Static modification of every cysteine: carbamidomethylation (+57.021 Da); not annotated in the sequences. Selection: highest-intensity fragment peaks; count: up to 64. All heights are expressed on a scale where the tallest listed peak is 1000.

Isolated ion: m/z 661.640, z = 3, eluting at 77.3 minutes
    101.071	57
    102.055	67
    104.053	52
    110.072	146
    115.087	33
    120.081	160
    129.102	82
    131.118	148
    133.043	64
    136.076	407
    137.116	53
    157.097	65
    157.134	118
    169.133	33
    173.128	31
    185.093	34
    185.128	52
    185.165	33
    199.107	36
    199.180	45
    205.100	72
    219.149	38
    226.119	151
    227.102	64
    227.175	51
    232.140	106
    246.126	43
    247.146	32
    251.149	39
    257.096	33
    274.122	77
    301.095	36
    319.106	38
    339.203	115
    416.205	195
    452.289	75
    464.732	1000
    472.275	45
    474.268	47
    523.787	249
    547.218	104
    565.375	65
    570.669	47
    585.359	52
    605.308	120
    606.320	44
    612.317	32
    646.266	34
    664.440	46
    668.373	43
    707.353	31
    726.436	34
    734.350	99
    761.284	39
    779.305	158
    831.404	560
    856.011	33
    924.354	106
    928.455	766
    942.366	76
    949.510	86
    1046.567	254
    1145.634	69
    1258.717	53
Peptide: TMCGTLDYLPPEMIEGR, probability 0.99
Matched intensity: 57%
Cleavages seen: 8 of 16
Neutral mass: 1981.898 Da
Order not fixed by the main ion series: T1-D7, I14-E15, G16-R17
Assignments:
    101.071	57 ?
    102.055	67 E immonium
    104.053	52 M immonium
    110.072	146 ?
    115.087	33 ?
    120.081	160 ?
    129.102	82 ?
    131.118	148 ?
    133.043	64 C(cam) immonium
    136.076	407 Y immonium
    137.116	53 ?
    157.097	65 ?
    157.134	118 ?
    169.133	33 ?
    173.128	31 ?
    185.093	34 ?
    185.128	52 ?
    185.165	33 ?
    199.107	36 PE-CO internal
    199.180	45 ?
    205.100	72 a(2)+
    219.149	38 ?
    226.119	151 ?
    227.102	64 PE internal
    227.175	51 ?
    232.140	106 y(2)+
    246.126	43 ?
    247.146	32 ?
    251.149	39 ?
    257.096	33 ?
    274.122	77 ?
    301.095	36 CGT-H2O internal
    319.106	38 CGT internal
    339.203	115 ?
    416.205	195 y(7)++
    452.289	75 ?
    464.732	1000 y(8)++
    472.275	45 ?
    474.268	47 y(4)+
    523.787	249 ?
    547.218	104 ?
    565.375	65 ?
    570.669	47 ?
    585.359	52 ?
    605.308	120 y(5)+
    606.320	44 ?
    612.317	32 ?
    646.266	34 b(6)-H2O+
    664.440	46 ?
    668.373	43 ?
    707.353	31 ?
    726.436	34 ?
    734.350	99 y(6)+
    761.284	39 ?
    779.305	158 b(7)+
    831.404	560 y(7)+
    856.011	33 ?
    924.354	106 b(8)-H2O+
    928.455	766 y(8)+
    942.366	76 b(8)+
    949.510	86 ?
    1046.567	254 ?
    1145.634	69 ?
    1258.717	53 ?

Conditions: Organism of origin: Homo sapiens. Experimental condition: extract: whole proteome; method: triplex SILAC (light/medium/heavy), basic reversed-phase fractionation, Q Exactive; silac mix: light lenalidomide 1 uM, medium lenalidomide 10 uM, heavy DMSO; fraction: 04. The enzyme used for digestion was trypsin. The method of fragmentation was HCD.